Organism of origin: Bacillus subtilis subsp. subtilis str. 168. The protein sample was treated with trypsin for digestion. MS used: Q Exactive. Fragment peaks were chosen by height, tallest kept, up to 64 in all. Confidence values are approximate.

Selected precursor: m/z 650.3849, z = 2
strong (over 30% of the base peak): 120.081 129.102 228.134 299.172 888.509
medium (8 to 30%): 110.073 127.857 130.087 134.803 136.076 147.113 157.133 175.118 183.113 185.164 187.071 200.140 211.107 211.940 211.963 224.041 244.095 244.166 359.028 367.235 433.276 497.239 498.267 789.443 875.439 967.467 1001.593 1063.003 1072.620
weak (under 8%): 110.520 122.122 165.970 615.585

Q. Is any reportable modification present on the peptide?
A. Modifications to report: none.

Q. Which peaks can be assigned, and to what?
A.
ion	m/z
y1-18	129.102
y1-17	130.087
y1	147.113
a2	200.140
b2-17	211.107
b2	228.134
b3	299.172
y4	433.276
y7	789.443
y8	888.509
y9	1001.593
y10	1072.620

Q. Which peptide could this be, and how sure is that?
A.
#1 LNALVNEISAKK, 99%

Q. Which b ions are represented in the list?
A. b2 and b3.

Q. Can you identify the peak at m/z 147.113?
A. The peak at m/z 147.113 is the ion y1, which here means the last residue (K), charge 1+.

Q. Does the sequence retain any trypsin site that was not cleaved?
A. The count is 1, after K11.

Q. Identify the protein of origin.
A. tRNA-2-methylthio-N(6)-dimethylallyladenosine synthase (miaB, O31778), residues 427 to 438.